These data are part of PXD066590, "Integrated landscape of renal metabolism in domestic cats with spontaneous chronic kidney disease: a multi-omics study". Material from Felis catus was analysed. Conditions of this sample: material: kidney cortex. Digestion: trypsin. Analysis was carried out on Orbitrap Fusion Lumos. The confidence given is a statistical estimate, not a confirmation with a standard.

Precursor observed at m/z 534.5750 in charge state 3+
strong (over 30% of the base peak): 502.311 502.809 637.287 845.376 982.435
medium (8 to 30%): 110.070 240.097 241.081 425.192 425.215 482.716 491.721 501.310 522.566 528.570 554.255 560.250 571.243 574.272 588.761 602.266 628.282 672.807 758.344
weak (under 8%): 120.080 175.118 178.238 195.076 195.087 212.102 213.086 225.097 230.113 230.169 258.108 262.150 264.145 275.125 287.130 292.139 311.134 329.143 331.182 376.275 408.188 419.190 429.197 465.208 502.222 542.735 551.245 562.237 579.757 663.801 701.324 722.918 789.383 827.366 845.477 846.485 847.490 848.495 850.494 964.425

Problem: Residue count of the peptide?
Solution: 14 residues long.

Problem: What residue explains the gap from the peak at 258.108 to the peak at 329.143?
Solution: The spacing of 71.035 matches alanine (A), whose residue mass is 71.037.

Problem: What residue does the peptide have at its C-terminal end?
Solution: Arginine (R)

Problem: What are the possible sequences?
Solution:
1. QEAPGHHSGFEYSR (confidence 0.99)

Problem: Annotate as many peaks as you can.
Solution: {"y7": 845.376, "y8": 982.435, "y11++": 637.287, "imm. H": 110.070, "y6": 758.344, "y8++": 491.721, "y12++": 672.807, "y8-H2O++": 482.716, "y11-H2O++": 628.282, "precursor-H2O+++": 528.570, "b2-NH3": 241.081, "y9++": 560.250, "y11+++": 425.192, "y4": 554.255, "y10++": 588.761, "b6-H2O": 602.266, "b2-H2O": 240.097, "y3": 425.215, "internal PGH": 292.139, "b3-H2O": 311.134, "y9-H2O++": 551.245, "y5": 701.324, "y12-H2O++": 663.801, "y1": 175.118, "y8-H2O": 964.425, "b5-H2O": 465.208, "internal GH": 195.087, "internal PGHH": 429.197, "imm. F": 120.080, "b4-H2O": 408.188, "b3": 329.143, "y7-H2O": 827.366, "internal HH": 275.125, "y10-H2O++": 579.757, "b2": 258.108, "internal HS": 225.097, "a2": 230.113, "y2": 262.150}